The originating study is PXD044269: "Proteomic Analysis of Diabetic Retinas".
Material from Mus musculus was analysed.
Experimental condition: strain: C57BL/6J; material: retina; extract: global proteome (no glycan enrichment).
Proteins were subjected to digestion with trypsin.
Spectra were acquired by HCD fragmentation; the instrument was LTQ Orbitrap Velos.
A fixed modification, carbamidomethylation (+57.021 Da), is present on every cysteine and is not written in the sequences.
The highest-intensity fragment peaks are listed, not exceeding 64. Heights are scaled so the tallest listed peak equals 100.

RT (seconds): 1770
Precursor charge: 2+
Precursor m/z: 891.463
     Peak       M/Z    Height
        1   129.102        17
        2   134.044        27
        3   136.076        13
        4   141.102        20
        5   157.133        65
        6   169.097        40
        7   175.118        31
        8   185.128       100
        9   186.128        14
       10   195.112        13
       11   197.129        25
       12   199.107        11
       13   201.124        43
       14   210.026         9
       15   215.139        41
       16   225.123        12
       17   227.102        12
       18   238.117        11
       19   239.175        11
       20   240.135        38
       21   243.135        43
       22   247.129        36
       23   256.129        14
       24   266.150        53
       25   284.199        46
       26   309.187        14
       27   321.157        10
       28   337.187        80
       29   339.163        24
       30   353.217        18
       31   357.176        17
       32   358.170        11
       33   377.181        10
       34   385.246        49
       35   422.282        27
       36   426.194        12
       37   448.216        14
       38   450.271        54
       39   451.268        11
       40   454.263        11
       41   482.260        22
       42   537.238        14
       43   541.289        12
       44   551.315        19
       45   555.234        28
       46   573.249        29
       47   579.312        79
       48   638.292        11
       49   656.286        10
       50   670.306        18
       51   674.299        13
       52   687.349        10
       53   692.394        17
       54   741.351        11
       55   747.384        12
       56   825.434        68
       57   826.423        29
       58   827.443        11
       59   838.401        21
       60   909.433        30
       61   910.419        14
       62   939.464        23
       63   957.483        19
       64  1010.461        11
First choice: ALVTPASTSEPPAALELD
Estimated confidence: 75%
Measured neutral mass: 1780.911 Da
Ions assigned:
mz,ion
134.044,y1
247.129,y2
825.434,y8
185.128,b2
284.199,b3
385.246,b4
957.483,b10
939.464,b10-18
157.133,a2
238.117,PAS-18 internal
240.135,PAA internal
256.129,PAS internal
266.150,PPA internal
337.187,PPAA internal
353.217,PAAL internal
357.176,TPAS internal
450.271,PPAAL internal
482.260,PAALE internal
573.249,PASTSE internal
579.312,PPAALE internal